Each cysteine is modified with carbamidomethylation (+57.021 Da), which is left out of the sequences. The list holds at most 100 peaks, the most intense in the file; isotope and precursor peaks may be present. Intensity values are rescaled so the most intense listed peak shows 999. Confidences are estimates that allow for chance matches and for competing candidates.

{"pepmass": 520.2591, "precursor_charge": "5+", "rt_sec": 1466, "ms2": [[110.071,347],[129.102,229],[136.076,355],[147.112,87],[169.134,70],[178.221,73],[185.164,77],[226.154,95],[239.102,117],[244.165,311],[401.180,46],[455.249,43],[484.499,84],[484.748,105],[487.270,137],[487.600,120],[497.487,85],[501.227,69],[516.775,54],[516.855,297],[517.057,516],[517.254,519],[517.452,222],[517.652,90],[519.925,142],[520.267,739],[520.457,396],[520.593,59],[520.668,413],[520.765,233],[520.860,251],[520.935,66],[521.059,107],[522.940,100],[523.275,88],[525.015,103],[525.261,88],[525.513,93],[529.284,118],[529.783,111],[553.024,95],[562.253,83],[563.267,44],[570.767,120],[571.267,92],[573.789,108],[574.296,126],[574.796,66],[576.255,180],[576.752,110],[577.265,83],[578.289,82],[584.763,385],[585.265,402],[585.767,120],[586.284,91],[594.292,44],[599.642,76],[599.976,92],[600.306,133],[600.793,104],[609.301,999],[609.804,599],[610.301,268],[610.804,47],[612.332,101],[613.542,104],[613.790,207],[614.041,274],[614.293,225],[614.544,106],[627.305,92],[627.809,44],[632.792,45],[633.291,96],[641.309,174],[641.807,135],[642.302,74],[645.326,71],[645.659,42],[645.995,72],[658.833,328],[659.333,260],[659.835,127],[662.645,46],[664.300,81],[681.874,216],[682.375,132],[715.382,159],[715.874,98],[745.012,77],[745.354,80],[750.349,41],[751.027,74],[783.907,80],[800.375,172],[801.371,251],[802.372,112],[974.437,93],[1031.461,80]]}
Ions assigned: 147.112: y1 +K | 244.165: y2 +P | 612.332: y6 | 529.284: y10^2 | 609.301: y11^2 +C | 658.833: y12^2 +V | 715.382: y13^2 +L | 783.907: y14^2 +H | 522.940: y14^3 | 599.642: y16^3 +MV | 645.326: y17^3 +H | 501.227: b4 | 664.300: b5 +Y | 401.180: b6^2 +H | 1031.461: b8 +MV | 584.763: b9^2 +H | 641.309: b10^2 +L | 662.645: b16^3 | 129.102: y1-H2O | 226.154: y2-H2O | 600.793: y11-NH3^2 | 576.255: b9-NH3^2 | 632.792: b10-NH3^2 | 516.855: precursor-NH3^5 | 110.071: immonium H | 136.076: immonium Y | 517.057: precursor-NH3^5 iso1 | 517.254: precursor-NH3^5 iso2 | 517.452: precursor-NH3^5 iso3 | 523.275: y14^3 iso1 | 529.783: y10^2 iso1 | 576.752: b9-NH3^2 iso1 | 585.265: b9^2 iso1 | 585.767: b9^2 iso2 | 599.976: y16^3 iso1 | 600.306: y16^3 iso2 | 609.804: y11^2 iso1 | 610.301: y11^2 iso2 | 610.804: y11^2 iso3 | 641.807: b10^2 iso1 | 642.302: b10^2 iso2 | 645.659: y17^3 iso1 | 645.995: y17^3 iso2 | 659.333: y12^2 iso1 | 659.835: y12^2 iso2 | 715.874: y13^2 iso1
Top hit: KQDEYHMVHLVCTSRTPPSSPK (99%)
Mods: only the fixed ones | Formula: C111H177N33O35S2 | Monoisotopic mass: 2596.2526 Da | Precursor mass error: +2.5 ppm | Share of listed intensity explained: 56% | Measured neutral mass: 2596.259 Da | Residues the ladder does not order: K1-E4, M7-V8, T13-T16, P17-S20

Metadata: Conditions of this sample: run type: standard; material: synthetic tryptic peptide pool. Fragmentation by HCD; spectra measured on Orbitrap Fusion ETD. The sample consists of synthetic peptides.